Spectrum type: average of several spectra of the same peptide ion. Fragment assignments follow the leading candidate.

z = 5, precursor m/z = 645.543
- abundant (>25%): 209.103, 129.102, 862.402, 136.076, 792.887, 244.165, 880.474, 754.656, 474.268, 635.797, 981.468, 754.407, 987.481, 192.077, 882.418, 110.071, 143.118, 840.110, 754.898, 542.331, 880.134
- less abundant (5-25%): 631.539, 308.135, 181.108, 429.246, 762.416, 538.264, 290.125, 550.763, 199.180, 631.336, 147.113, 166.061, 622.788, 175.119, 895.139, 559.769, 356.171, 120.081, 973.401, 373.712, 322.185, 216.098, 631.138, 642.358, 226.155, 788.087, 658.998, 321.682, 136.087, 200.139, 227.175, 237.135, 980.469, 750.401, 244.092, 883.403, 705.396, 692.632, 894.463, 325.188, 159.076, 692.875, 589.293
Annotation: b2 at 209.103, y1-H2O at 129.102, immonium Y at 136.076, y2 at 244.165, int FTKP at 474.268, y19²⁺ at 987.481, immonium H at 110.071, y5 at 542.331, y29⁵⁺ isotope at 631.539, a2 at 181.108, y4 at 429.246, y7 at 762.416, y29⁵⁺ at 631.336, y1 at 147.113, b3 at 356.171, immonium F at 120.081, y2-H2O at 226.155, y6 at 705.396
Shortlist: {"AHFTKPN[Deamidated]IVIKPNANSRPTGDTTGYLANPK": "more likely than not, 75%", "AHFTKPNIVIKPNAN[Deamidated]SRPTGDTTGYLANPK": "less likely, 10%", "AHFTKPNIVIKPN[Deamidated]ANSRPTGDTTGYLANPK": "less likely, 5%"}

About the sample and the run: Material from Escherichia coli was analysed. Fragmentation was carried out by HCD.